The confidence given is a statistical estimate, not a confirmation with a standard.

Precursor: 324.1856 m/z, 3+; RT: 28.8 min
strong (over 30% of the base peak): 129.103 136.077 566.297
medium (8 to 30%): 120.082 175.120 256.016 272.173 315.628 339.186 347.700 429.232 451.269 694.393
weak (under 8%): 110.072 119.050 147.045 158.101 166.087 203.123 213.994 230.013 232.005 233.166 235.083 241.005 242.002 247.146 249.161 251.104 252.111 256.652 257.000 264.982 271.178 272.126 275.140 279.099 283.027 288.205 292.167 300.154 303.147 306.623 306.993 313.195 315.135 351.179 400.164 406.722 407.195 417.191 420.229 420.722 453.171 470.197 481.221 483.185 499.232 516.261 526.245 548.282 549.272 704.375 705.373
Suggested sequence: IYKDYIR
Certainty: 0.99
Other contenders: none
Modifications: none | Chemical formula: C46H71N11O12 | Cleavages seen: 6 of 6 | Source protein: Bone morphogenetic protein 7 (BMP7, P18075) | Position in protein: 176-182 | Order not shown by the fragments: none
Marked peaks: y_1 at 175.12; y_2 at 288.21; y_3 at 451.27; y_4 at 566.30; y_5 at 694.39; y_5²⁺ at 347.70; y_6²⁺ at 429.23; y_2-NH3 at 271.18; y_4-H2O at 548.28; y_4-NH3 at 549.27; y_4-NH3²⁺ at 275.14; y_5-NH3²⁺ at 339.19; y_6-H2O²⁺ at 420.23; y_6-NH3²⁺ at 420.72; a_2 at 249.16; DY-CO internal at 251.10; DY internal at 279.10; YK internal at 292.17; YKD internal at 407.20; immonium Y at 136.08

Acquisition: Organism of origin: Homo sapiens. Digestion was done with trypsin. The spectra were recorded with HCD fragmentation.